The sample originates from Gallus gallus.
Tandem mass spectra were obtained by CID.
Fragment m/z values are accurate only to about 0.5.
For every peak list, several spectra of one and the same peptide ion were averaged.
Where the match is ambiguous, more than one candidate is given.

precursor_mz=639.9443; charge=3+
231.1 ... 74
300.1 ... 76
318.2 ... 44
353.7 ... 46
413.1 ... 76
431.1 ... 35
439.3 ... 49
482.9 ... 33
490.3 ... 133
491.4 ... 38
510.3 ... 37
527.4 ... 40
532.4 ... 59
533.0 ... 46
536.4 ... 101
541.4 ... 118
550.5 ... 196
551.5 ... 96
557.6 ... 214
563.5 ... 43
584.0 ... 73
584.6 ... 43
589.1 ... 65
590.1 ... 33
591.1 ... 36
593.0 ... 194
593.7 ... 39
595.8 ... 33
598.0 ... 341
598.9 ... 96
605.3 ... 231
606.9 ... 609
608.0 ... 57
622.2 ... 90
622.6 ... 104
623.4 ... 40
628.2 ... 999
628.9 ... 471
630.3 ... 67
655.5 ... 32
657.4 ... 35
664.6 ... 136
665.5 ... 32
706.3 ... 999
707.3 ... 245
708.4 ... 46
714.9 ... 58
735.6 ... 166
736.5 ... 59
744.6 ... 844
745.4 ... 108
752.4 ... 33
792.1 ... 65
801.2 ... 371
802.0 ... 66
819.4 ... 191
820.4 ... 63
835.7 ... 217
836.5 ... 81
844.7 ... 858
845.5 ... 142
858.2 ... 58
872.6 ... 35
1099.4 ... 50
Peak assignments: 490.3 -> y3 | 605.3 -> y4 | 706.3 -> y5 | 353.7 -> y5(2+) | 819.4 -> y6 | 628.9 -> y9(2+) | 664.6 -> y10(2+) | 744.6 -> y11(2+) | 801.2 -> y12(2+) | 844.7 -> y13(2+) | 231.1 -> b2 | 318.2 -> b3 | 431.1 -> b4 | 591.1 -> b5 | 1099.4 -> b9 | 550.5 -> b9(2+) | 606.9 -> b10(2+) | 657.4 -> b11(2+) | 714.9 -> b12(2+) | 872.6 -> b14(2+) | 735.6 -> y11-H2O(2+) | 300.1 -> b3-H2O | 413.1 -> b4-H2O | 541.4 -> b9-H2O(2+) | 598.0 -> b10-H2O(2+) | 491.4 -> y3+i | 707.3 -> y5+i | 820.4 -> y6+i
ID: DDSIC[Carbamidomethyl]AHNWLTDWER (secure)
Modified residues: carbamidomethylation on C5
Molecular formula: C82H116N24O28S
Calculated monoisotopic mass: 1916.8112 Da
Intensity explained: 65%
Source protein: Riboflavin-binding protein (P02752)
Order not fixed by the main ion series: H7-W9, W13-E14